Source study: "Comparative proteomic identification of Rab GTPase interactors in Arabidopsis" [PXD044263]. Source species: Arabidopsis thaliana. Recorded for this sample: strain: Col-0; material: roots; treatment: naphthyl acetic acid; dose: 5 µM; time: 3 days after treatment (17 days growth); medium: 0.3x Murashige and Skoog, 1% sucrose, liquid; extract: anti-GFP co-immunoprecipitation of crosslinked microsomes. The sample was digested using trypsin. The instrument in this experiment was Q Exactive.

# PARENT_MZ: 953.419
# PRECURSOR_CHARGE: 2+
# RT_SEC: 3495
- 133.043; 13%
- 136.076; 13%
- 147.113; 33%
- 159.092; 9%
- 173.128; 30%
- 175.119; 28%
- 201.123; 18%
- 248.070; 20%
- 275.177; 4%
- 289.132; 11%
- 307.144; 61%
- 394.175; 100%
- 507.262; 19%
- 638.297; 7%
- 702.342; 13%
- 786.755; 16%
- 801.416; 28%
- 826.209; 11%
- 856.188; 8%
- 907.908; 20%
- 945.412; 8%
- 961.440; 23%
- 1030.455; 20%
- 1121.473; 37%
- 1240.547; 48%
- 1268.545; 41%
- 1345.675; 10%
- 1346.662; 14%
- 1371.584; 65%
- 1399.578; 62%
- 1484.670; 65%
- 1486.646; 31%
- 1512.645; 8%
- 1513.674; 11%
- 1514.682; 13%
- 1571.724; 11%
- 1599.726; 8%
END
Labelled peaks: 133.04 is Imm-C(cam) | 147.11 is y1 | 173.13 is a2 | 201.12 is b2 | 248.07 is internal SC(+57.02) | 289.13 is y2-H2O | 307.14 is y2 | 394.18 is y3 | 507.26 is y4 | 638.30 is y5 | 702.34 is b6 | 801.42 is b7 | 961.44 is b8 | 1121.47 is b9 | 1240.55 is a10 | 1268.55 is b10 | 1371.58 is a11 | 1399.58 is b11
Likeliest peptide: SLTDREVC(+57.02)C(+57.02)FMISC(+57.02)K
P(correct): 99%
Also possible: -
Modifications: carbamidomethylation on C8, carbamidomethylation on C9 and carbamidomethylation on C14; Intensity explained: 67%; Backbone bonds with an ion: 10 of 14; Order not shown by the fragments: S1-L2, T3-E6